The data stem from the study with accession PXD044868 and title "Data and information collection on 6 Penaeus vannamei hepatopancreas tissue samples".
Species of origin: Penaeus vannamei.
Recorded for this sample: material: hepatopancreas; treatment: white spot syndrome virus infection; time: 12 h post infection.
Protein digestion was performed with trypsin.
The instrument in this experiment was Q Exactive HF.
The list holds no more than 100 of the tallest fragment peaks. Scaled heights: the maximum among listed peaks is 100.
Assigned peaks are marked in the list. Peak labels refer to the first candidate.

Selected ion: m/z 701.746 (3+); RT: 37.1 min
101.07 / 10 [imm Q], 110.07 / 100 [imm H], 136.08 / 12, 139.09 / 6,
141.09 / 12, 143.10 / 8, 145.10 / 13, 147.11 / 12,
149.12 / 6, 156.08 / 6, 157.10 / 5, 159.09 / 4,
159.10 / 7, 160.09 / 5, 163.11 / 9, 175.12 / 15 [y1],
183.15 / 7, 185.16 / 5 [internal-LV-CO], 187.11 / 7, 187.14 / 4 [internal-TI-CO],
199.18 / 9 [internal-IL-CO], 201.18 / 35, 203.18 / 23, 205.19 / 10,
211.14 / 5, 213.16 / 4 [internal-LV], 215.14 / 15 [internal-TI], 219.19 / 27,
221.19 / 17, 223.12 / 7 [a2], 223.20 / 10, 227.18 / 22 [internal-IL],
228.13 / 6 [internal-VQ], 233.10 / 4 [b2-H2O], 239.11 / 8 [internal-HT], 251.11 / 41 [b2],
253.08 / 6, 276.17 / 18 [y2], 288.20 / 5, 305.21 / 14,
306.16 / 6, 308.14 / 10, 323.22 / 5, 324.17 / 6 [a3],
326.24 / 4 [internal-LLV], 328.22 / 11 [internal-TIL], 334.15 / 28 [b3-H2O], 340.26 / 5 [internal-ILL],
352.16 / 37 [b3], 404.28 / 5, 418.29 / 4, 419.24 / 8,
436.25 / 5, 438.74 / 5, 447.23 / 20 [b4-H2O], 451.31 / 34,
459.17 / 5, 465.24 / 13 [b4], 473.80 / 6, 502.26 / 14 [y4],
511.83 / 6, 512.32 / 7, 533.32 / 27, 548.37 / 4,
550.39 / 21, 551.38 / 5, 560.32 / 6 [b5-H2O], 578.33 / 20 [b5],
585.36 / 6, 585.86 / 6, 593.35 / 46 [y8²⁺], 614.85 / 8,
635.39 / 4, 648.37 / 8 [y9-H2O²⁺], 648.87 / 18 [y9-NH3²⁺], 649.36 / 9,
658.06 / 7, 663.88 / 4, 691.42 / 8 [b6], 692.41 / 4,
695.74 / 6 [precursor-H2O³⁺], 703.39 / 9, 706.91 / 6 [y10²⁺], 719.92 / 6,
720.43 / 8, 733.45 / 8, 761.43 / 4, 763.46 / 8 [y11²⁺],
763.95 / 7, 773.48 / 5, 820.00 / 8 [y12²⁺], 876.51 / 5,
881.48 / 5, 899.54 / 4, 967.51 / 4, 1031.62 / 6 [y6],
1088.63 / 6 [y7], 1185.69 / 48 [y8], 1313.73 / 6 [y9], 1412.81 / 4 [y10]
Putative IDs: {"(ac)-AHTILLVQPGPK(itraq8)PETR": "confident"}
Molecular formula: C88[13C]7H159N26[15N]O26
Theoretical neutral mass: 2102.2155 Da
Bond coverage: 12 of 15
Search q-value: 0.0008
Taxon: Penaeus vannamei